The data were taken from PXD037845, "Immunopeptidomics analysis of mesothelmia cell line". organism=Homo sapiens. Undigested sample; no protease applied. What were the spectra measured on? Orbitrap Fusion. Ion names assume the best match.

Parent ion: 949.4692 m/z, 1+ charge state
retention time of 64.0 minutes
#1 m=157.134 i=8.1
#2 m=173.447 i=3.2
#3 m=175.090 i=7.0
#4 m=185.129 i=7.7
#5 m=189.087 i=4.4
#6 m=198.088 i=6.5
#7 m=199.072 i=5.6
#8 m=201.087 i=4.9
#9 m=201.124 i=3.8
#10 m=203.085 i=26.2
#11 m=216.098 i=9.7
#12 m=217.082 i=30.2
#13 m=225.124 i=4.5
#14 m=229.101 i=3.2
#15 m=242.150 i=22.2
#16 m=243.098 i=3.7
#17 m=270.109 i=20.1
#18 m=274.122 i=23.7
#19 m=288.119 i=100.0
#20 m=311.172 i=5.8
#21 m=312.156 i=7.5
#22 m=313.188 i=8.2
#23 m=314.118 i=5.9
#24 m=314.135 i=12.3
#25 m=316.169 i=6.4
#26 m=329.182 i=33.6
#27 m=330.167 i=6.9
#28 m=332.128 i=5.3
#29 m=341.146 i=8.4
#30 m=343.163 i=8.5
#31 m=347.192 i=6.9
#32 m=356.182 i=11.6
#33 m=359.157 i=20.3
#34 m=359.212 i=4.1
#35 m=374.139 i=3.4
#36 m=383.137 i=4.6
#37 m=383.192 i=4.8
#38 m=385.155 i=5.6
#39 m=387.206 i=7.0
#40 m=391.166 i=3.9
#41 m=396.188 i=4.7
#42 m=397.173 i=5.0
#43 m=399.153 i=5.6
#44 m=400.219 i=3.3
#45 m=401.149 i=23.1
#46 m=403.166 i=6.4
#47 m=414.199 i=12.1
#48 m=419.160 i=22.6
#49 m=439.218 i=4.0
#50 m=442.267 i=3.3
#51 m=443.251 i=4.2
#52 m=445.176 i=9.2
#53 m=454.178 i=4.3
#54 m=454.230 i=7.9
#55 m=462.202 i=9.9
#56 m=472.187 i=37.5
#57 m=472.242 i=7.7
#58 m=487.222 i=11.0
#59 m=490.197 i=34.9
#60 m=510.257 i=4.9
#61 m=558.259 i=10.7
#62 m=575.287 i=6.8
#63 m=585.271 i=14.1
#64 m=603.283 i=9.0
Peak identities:
347.192	y3+
217.082	b2+
288.119	b3+
419.160	b4+
490.197	b5+
603.283	b6+
201.124	y2-H2O+
329.182	y3-H2O+
442.267	y4-H2O+
443.251	y4-NH3+
401.149	b4-H2O+
472.187	b5-H2O+
585.271	b6-H2O+
189.087	a2+
391.166	a4+
462.202	a5+
575.287	a6+
274.122	internal AMA
313.188	internal ALQ
314.118	internal EAM-H2O
316.169	internal MAL
332.128	internal EAM
387.206	internal AMAL
400.219	internal ALQS
403.166	internal EAMA
Best hit: SEAMALQSI
Estimated confidence: 0.99
Modifications: none; Theoretical neutral mass: 948.4586 Da; Precursor error: +3.5 ppm; Cleavages seen: 5 of 8; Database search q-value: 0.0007; Observed mass: 948.462 Da; Stretches of unproven order: S1-E2, Q7-I9